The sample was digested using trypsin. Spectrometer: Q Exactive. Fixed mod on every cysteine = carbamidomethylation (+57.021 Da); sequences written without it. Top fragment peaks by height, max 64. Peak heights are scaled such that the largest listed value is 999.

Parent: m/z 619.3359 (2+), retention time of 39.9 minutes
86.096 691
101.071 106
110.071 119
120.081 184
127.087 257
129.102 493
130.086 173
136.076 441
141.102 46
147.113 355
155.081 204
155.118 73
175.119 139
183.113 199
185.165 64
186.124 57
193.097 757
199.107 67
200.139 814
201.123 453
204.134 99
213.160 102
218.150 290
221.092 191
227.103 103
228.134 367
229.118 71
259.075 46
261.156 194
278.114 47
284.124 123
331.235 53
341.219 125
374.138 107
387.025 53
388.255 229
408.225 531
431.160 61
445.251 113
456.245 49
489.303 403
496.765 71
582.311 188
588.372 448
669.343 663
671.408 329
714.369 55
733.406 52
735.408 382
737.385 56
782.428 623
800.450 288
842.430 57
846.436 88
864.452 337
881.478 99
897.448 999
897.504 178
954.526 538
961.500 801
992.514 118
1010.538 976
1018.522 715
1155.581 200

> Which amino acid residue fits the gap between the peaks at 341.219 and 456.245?
A gap of 115.026 fits aspartate (D), residue mass 115.027.

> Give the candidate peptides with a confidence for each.
NLLDISHNGVR, probability 99%

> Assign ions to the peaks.
immonium L/I = 86.096, immonium H = 110.071, y1 = 175.119, a2 = 200.139, b2 = 228.134, b3 = 341.219, y4 = 445.251, b4 = 456.245, y9-H2O++ = 496.765, y5 = 582.311, y6 = 669.343, y7 = 782.428, y8 = 897.448, y9 = 1010.538
Probably mixed in: GYGPEM(+15.99)VTGLAK (2+, m/z 619.81): y1 = 147.113, y2 = 218.150, b2 = 221.092, b3 = 278.114, y3 = 331.235, y4 = 388.255, y5 = 489.303, y6 = 588.372, y7 = 735.408, y8 = 864.452, y9 = 961.500, y10 = 1018.522